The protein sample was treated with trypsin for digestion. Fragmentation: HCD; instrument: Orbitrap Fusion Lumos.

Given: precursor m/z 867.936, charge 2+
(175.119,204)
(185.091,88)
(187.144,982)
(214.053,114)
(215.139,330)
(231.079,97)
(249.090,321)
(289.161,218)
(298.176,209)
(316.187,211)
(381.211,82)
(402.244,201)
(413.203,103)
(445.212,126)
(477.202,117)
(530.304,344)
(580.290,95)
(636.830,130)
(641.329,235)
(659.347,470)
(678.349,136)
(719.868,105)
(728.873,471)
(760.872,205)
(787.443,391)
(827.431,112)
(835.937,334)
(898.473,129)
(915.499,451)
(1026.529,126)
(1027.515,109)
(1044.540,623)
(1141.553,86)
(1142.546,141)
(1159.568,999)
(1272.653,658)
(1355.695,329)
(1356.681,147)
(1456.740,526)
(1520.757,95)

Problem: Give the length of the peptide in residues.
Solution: Its length is 14 residues.

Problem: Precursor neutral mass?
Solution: Neutral mass = 2 × (m/z − 1.00728) = 1733.857 Da.

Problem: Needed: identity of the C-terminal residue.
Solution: R (arginine).

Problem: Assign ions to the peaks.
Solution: 175.12 [y1 +R], 289.16 [y2 +N], 402.24 [y3 +L], 530.30 [y4 +Q], 659.35 [y5 +E], 787.44 [y6 +K], 915.50 [y7 +Q], 1044.54 [y8 +E], 1159.57 [y9 +D], 580.29 [y9^2], 1272.65 [y10 +L], 636.83 [y10^2], 760.87 [y12^2 +TM[Oxidation]], 215.14 [b2 +TI], 316.19 [b3 +T], 898.47 [y7-NH3], 1026.53 [y8-H2O], 1027.52 [y8-NH3], 1141.55 [y9-H2O], 1142.55 [y9-NH3], 1355.70 [y11-CH4SO], 1456.74 [y12-CH4SO], 728.87 [y12-CH4SO^2], 298.18 [b3-H2O], 445.21 [b4-H2O], 187.14 [a2], 835.94 [parent-CH4SO^2], 231.08 [internal TM[Oxidation]-H2O], 249.09 [internal TM[Oxidation]], 477.20 [internal TM[Oxidation]LD]

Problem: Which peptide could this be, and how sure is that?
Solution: TITM[Oxidation]LDEQKEQLNR - 0.99

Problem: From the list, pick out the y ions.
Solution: y1, y2, y3, y4, y5, y6, y7, y8, y9, y10 and y12.

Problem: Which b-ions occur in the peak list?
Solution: b2 and b3.

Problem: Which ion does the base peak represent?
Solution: You are looking at y9 at m/z 1159.568, which corresponds to the last 9 residues (DEQKEQLNR), charge 1+.